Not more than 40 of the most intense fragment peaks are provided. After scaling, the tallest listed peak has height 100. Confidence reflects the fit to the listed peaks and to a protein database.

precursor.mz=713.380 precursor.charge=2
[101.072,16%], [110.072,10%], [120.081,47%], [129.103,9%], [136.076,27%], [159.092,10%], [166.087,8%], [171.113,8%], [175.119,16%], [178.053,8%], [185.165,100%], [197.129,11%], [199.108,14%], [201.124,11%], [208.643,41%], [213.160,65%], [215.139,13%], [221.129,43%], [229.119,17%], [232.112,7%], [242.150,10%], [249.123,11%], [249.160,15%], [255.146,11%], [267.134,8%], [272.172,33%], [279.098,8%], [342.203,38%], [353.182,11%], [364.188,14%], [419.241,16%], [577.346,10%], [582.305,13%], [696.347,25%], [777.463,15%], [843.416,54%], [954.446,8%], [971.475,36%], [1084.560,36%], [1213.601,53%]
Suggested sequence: IVELQFNYFPR
Reliability: 99%
Close rivals: none in contention
PTMs: none
Share of listed intensity explained: 70%
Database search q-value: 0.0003
Identified fragments: {"175.119": "y1", "272.172": "y2", "419.241": "y3", "582.305": "y4", "696.347": "y5", "843.416": "y6", "971.475": "y7", "1084.560": "y8", "1213.601": "y9", "213.160": "b2", "342.203": "b3", "255.146": "y2-17", "954.446": "y7-17", "185.165": "a2", "201.124": "VE-28 internal", "229.119": "VE internal", "242.150": "LQ internal", "101.072": "imm. Q", "120.081": "imm. F", "136.076": "imm. Y"}

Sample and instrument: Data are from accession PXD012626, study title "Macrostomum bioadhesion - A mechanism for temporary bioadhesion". The sample is from Macrostomum lignano. The study identifies the proteins behind temporary adhesion in the flatworm Macrostomum lignano. Adhesive footprints from intact and tail-amputated worms, deglycosylated tail tissue, and lectin PNA pull-downs with blocked-lectin controls were analysed by LC-MS/MS after digestion with different proteases. Peptides were produced with trypsin as the protease. Instrument: Q Exactive; fragmentation: HCD.